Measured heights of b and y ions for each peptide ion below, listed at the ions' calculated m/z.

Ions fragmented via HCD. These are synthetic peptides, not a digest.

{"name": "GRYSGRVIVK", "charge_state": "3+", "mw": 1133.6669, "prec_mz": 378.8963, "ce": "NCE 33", "ms2": [[339.178, 100, "b6^2"], [445.254, 64, "b8^2"], [388.712, 49, "b7^2"], [147.113, 22, "y1"], [494.788, 12, "b9^2"], [214.130, 6, "b2"], [889.500, 6, "b8"], [246.181, 4, "y2"], [521.247, 4, "b5"], [464.225, 3, "b4"], [377.193, 2, "b3"], [461.279, 2, "y8^2"], [776.416, 2, "b7"], [758.488, 1, "y7"]]}

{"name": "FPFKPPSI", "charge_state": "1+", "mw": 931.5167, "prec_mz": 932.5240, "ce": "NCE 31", "ms2": [[413.239, 100, "y4"], [245.128, 22, "b2"], [520.292, 16, "b4"], [316.187, 12, "y3"], [392.197, 10, "b3"], [541.334, 7, "y5"], [617.345, 6, "b5"], [219.134, 2, "y2"], [785.456, 1, "y7"]]}

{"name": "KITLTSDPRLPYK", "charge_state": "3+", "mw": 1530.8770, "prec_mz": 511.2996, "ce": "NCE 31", "ms2": [[387.237, 100, "y6^2"], [759.425, 16, "b7"], [147.113, 7, "y1"], [645.856, 7, "y11^2"], [773.467, 4, "y6"], [538.790, 2, "y9^2"], [595.332, 2, "y10^2"], [702.398, 2, "y12^2"], [242.186, 1, "b2"], [407.229, 1, "y3"], [456.318, 1, "b4"], [1076.573, 1, "y9"]]}

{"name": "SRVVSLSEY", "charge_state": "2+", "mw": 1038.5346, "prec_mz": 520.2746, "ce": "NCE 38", "ms2": [[182.081, 100, "y1"], [858.468, 50, "b8"], [529.309, 43, "b5"], [729.425, 42, "b7"], [642.393, 41, "b6"], [442.277, 19, "b4"], [244.140, 11, "b2"], [343.209, 7, "b3"], [311.124, 3, "y2"], [265.158, 2, "b5^2"], [365.216, 2, "b7^2"], [398.156, 2, "y3"]]}

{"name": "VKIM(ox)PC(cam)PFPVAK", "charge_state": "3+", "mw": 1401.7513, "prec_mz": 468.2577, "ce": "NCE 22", "ms2": [[658.392, 100, "y6"], [414.271, 45, "y4"], [373.190, 27, "b6^2"], [488.290, 20, "b4"], [458.241, 17, "y8^2"], [652.349, 14, "y11^2"], [745.374, 14, "b6"], [329.700, 12, "y6^2"], [228.171, 7, "b2"], [915.476, 7, "y8"], [561.340, 6, "y5"], [588.301, 5, "y10^2"], [421.717, 4, "b7^2"], [147.113, 3, "y1"], [218.150, 3, "y2"], [495.251, 3, "b8^2"], [585.343, 3, "b5"], [159.113, 2, "y3^2"], [207.639, 2, "y4^2"], [341.255, 2, "b3"], [531.759, 2, "y9^2"], [989.495, 2, "b8"], [818.423, 1, "y7"]]}

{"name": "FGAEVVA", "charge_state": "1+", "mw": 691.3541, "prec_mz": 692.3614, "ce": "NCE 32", "ms2": [[405.177, 100, "b4"], [504.245, 68, "b5"], [276.134, 55, "b3"], [205.097, 41, "b2"], [189.123, 9, "y2"], [603.314, 6, "b6"]]}

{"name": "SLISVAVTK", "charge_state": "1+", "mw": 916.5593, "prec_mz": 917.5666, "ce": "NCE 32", "ms2": [[418.266, 100, "y4"], [571.345, 69, "b6"], [201.123, 64, "b2"], [347.229, 57, "y3"], [604.366, 45, "y6"], [401.239, 44, "b4"], [248.160, 43, "y2"], [314.207, 40, "b3"], [500.308, 35, "b5"], [517.334, 31, "y5"], [670.413, 16, "b7"]]}

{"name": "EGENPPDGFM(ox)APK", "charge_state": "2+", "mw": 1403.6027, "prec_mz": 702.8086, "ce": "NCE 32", "ms2": [[488.234, 100, "y9^2"], [975.460, 57, "y9"], [878.408, 49, "y8"], [244.166, 19, "y2"], [439.707, 18, "y8^2"], [666.328, 14, "y6"], [316.114, 12, "b3"], [187.071, 10, "b2"], [781.355, 8, "y7"], [430.157, 7, "b4"], [315.203, 6, "y3"], [462.238, 5, "y4"], [1089.503, 4, "y10"], [147.113, 3, "y1"], [527.210, 3, "b5"], [609.307, 2, "y5"]]}

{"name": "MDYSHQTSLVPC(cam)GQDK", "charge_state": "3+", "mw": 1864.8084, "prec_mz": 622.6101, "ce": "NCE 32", "ms2": [[704.303, 100, "y6"], [352.655, 44, "y6^2"], [607.250, 18, "y5"], [447.220, 13, "y4"], [1063.451, 13, "b9"], [950.367, 12, "b8"], [762.288, 7, "b6"], [147.113, 6, "y1"], [803.372, 6, "y7"], [247.075, 5, "b2"], [863.335, 5, "b7"], [262.140, 3, "y2"], [402.189, 3, "y7^2"], [634.229, 3, "b5"], [916.456, 3, "y8"], [1162.520, 3, "b10"], [390.198, 2, "y3"], [475.687, 2, "b8^2"], [685.330, 2, "y12^2"], [810.378, 1, "y14^2"], [867.891, 1, "y15^2"], [1104.535, 1, "y10"]]}

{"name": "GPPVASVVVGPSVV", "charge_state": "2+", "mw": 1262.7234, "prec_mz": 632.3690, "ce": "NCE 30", "ms2": [[422.240, 100, "b5"], [458.261, 93, "y5"], [806.477, 71, "b9"], [707.409, 68, "b8"], [608.340, 56, "b7"], [351.203, 42, "b4"], [401.239, 42, "y4"], [557.329, 41, "y6"], [155.081, 40, "b2"], [217.155, 31, "y2"], [863.499, 30, "b10"], [252.134, 27, "b3"], [509.272, 27, "b6"], [118.086, 26, "y1"], [656.398, 24, "y7"], [1047.583, 19, "b12"], [755.466, 8, "y8"], [1146.652, 5, "b13"]]}

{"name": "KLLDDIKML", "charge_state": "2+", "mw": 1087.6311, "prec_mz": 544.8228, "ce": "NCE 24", "ms2": [[479.276, 100, "b8^2"], [826.503, 90, "b7"], [263.142, 70, "y2"], [132.102, 50, "y1"], [847.459, 50, "y7"], [585.324, 40, "b5"], [698.408, 40, "b6"], [960.543, 40, "y8"], [242.186, 30, "b2"], [504.321, 30, "y4"], [391.237, 20, "y3"], [734.375, 20, "y6"], [355.270, 10, "b3"], [619.348, 10, "y5"]]}

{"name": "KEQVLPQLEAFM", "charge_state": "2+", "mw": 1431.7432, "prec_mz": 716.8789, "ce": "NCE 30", "ms2": [[598.356, 100, "b5"], [297.127, 81, "y2"], [1136.631, 55, "b10"], [533.301, 37, "b9^2"], [835.402, 37, "y7"], [823.467, 35, "b7"], [468.779, 29, "b8^2"], [485.272, 25, "b4"], [568.819, 25, "b10^2"], [150.058, 24, "y1"], [1065.594, 19, "b9"], [412.237, 17, "b7^2"], [936.551, 16, "b8"], [368.164, 6, "y3"], [386.203, 5, "b3"], [948.486, 5, "y8"], [258.145, 4, "b2"], [642.353, 4, "b11^2"], [1283.699, 4, "b11"], [497.206, 3, "y4"], [610.291, 3, "y5"], [695.409, 3, "b6"], [348.208, 1, "b6^2"]]}

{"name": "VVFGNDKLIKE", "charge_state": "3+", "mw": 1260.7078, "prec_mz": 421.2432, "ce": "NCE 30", "ms2": [[532.293, 100, "y9^2"], [276.155, 71, "y2"], [199.144, 58, "b2"], [458.759, 46, "y8^2"], [916.510, 41, "y8"], [148.060, 29, "y1"], [581.827, 15, "y10^2"], [389.239, 11, "y3"], [630.419, 11, "y5"], [859.488, 11, "y7"], [430.248, 9, "y7^2"], [502.324, 9, "y4"], [745.445, 8, "y6"], [1063.578, 6, "y9"], [346.213, 2, "b3"], [373.226, 2, "y6^2"]]}